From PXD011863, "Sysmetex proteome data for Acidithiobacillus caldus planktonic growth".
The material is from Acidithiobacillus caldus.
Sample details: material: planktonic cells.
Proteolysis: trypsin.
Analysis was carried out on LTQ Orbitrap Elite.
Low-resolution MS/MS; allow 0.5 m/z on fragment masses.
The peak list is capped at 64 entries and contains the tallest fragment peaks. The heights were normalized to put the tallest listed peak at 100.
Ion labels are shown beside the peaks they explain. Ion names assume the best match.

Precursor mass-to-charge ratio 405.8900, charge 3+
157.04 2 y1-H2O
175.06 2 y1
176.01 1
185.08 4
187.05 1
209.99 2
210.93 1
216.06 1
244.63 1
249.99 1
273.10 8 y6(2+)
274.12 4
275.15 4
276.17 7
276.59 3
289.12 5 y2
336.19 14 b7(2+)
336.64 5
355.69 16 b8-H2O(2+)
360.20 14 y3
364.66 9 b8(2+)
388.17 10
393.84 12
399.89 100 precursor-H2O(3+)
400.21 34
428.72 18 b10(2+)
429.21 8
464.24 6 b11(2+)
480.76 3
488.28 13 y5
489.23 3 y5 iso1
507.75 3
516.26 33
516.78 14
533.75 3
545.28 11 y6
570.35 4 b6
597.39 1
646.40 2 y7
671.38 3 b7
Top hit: RALASATGGAANR (prob. 99%)
Elemental formula: C48H86N20O17 | Mass error: +0.2 ppm | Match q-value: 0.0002 | From protein: Pyruvate dehydrogenase (BAE27_12445, A0A1E7YKI3) | Position in protein: 217-229 | Organism: Acidithiobacillus caldus | Neutral mass: 1214.648 Da | Order not fixed by the main ion series: R1-A6, G9-A10